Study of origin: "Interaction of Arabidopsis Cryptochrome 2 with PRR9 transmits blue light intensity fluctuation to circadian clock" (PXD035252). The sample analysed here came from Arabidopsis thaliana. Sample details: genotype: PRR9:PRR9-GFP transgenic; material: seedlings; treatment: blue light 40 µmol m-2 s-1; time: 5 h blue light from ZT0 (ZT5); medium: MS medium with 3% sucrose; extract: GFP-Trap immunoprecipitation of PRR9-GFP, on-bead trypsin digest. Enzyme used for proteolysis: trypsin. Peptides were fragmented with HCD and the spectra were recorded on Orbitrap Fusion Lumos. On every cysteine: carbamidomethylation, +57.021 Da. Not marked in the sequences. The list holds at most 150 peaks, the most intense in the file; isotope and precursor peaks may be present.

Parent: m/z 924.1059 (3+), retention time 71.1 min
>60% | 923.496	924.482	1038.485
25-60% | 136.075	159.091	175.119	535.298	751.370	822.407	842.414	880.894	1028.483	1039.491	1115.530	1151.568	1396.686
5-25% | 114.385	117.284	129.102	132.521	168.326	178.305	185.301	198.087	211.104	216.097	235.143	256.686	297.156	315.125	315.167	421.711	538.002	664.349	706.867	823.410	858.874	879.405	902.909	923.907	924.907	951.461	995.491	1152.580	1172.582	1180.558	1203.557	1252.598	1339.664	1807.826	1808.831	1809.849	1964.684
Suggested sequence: TTRPSGNQWSSATGSTISEASEGGFVR
P(correct): 99%
Modified residues: none | Calculated mass: 2769.2954 Da | Error: +0.2 ppm | Matched intensity: 47% | Backbone bonds with an ion: 14 of 26 | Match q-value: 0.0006 | Residues the ladder does not order: T1-Q8, S11-T13, G23-V26
Ion assignments:
* 159.091 = immonium W
* 175.119 = y1
* 421.711 = b8²⁺
* 535.298 = y5
* 664.349 = y6
* 751.370 = y7
* 822.407 = y8
* 823.410 = y8 13C
* 842.414 = b8
* 951.461 = y9
* 1028.483 = b9
* 1038.485 = y10
* 1039.491 = y10 13C
* 1115.530 = b10
* 1151.568 = y11
* 1152.580 = y11 13C
* 1252.598 = y12
* 1339.664 = y13
* 1396.686 = y14